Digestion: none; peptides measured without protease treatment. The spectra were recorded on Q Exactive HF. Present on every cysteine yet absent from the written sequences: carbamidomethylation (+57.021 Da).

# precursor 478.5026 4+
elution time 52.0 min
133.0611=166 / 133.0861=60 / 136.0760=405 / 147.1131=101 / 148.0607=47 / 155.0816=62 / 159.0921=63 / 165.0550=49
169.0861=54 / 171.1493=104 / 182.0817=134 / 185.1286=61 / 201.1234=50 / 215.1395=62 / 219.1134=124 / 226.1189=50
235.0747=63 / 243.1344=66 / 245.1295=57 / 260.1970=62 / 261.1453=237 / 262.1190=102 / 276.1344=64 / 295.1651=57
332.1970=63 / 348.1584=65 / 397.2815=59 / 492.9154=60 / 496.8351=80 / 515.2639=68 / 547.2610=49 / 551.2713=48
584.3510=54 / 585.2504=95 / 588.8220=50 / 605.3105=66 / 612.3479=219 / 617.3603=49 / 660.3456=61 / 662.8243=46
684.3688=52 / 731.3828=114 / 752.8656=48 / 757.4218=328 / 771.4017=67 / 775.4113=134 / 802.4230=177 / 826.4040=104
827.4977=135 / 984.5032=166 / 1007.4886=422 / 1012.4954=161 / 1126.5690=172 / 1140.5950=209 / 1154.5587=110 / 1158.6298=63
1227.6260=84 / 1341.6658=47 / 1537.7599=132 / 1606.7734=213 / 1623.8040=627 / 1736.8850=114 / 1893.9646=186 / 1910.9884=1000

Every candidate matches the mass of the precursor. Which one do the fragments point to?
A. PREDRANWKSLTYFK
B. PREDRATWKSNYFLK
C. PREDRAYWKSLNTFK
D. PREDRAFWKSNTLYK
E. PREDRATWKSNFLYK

PREDRATWKSNYFLK (B). The b and y ion matches total 2 for A, 12 for B, 2 for C, 2 for D and 9 for E.

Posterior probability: 99%
Peak identities:
147.1131  y1 +K
260.1970  y2 +L
684.3688  y5 +NYF
771.4017  y6 +S
605.3105  y14+++
826.4040  b7
1012.4954  b8 +W
1140.5950  b9 +K
1227.6260  b10 +S
1341.6658  b11 +N
752.8656  b12++ +Y
551.2713  b13+++ +F
662.8243  b11-NH3++
984.5032  a8
1910.9884  parent
136.0760  Imm-Y
159.0921  Imm-W